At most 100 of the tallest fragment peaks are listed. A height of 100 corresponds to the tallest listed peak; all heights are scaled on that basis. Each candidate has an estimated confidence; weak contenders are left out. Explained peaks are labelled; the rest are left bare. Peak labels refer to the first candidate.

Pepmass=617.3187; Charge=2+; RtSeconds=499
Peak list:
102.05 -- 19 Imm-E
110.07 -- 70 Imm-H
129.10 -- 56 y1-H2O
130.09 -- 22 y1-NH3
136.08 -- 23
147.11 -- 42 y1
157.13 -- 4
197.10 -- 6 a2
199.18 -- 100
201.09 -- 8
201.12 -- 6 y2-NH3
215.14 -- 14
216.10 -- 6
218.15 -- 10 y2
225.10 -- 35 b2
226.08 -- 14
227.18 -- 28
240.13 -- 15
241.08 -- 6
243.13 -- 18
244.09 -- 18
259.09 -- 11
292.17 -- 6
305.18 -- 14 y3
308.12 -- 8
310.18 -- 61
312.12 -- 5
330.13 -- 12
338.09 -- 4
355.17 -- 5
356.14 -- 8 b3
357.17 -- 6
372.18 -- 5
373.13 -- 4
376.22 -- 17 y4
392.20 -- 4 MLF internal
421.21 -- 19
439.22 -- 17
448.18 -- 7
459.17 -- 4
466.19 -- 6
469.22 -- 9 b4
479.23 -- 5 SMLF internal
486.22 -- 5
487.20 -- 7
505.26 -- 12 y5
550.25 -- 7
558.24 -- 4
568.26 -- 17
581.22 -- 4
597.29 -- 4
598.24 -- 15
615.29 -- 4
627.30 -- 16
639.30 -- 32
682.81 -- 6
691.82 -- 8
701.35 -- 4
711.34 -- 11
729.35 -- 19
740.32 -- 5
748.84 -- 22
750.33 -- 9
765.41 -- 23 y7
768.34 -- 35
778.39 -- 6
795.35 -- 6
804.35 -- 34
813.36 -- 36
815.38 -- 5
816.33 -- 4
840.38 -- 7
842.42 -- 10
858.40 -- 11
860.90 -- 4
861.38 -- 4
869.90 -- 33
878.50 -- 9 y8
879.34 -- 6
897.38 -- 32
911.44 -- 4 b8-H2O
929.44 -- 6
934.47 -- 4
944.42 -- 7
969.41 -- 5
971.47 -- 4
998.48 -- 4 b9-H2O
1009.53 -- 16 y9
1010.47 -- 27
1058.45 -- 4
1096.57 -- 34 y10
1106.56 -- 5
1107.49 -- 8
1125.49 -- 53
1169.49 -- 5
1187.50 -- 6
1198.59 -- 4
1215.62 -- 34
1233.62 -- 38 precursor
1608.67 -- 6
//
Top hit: HSMLFIEASAK
Estimated probability: 99%
Modifications: none; Monoisotopic mass: 1232.6223 Da; Precursor error: +0.4 ppm; Matched intensity: 31%; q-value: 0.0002

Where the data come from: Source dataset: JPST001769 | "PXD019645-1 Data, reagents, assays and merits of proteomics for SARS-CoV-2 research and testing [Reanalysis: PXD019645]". Peptides were generated by digestion with trypsin. Instrument | Orbitrap Fusion Lumos.